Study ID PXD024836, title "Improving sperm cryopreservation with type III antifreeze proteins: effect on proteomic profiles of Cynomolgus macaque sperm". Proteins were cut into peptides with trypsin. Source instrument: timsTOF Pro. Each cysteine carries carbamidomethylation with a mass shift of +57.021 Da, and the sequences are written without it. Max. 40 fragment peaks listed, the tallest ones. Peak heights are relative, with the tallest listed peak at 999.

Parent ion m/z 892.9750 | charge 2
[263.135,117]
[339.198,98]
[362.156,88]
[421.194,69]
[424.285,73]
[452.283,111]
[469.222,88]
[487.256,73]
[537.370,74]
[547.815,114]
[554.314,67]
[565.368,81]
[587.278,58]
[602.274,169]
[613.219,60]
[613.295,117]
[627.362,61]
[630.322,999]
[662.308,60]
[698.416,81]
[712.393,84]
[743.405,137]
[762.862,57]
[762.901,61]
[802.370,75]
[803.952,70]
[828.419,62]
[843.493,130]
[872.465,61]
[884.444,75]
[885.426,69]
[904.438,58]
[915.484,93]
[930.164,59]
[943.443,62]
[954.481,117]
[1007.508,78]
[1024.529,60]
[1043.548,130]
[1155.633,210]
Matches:
- TLSLSGNQLGALPLQLC (60%)
Measured neutral mass: 1783.935 Da
Annotation:
* 630.322 = y5+
* 1155.633 = b12+
* 743.405 = y6+
* 954.481 = b10-NH3+
* 613.295 = y5-NH3+
* 1024.529 = b11-H2O+